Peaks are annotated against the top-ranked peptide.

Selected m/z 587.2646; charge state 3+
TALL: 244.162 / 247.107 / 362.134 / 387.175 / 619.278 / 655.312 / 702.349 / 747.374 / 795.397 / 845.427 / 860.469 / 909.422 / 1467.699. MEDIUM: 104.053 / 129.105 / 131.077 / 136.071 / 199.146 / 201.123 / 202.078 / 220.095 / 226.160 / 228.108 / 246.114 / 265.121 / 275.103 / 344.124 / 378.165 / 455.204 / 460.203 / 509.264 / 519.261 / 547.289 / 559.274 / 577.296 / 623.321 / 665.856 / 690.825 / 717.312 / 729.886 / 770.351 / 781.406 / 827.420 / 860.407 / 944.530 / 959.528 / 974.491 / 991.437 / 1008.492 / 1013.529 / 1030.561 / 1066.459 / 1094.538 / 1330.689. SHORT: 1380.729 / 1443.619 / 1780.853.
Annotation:
244.162,y2 +PK
519.261,y4 +M(+15.99)Q
909.422,y7 +KM(+15.99)D
455.204,y7++
1008.492,y8 +V
655.312,y11++ +SDV
690.825,y12++ +A
1467.699,y13 +S
845.427,y7-CH4SO
275.103,b2-H2O
362.134,b3-H2O
265.121,a2
104.053,immonium M
Top hit: EYSASDVVKM(+15.99)DM(+15.99)QPK
Confidence: almost certain
Modified residues: oxidation on M10 and oxidation on M12
Elemental formula: C73H118N18O28S2
Matched intensity: 34%
Cleavages seen: 7 of 14
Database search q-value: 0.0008
Precursor neutral mass: 1758.772 Da
Order not fixed by the main ion series: E1-Y2, S5-V7, K9-D11, M12-Q13, P14-K15

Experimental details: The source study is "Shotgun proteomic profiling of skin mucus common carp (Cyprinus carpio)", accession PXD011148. The sample was sourced from Cyprinus carpio. Sample conditions: material: skin mucus; treatment: Ichthyophthirius multifiliis exposure by cohabitation; time: 9 days post-exposure; group: exposed 9 days. The digest was prepared with trypsin. Acquisition instrument: TripleTOF 5600.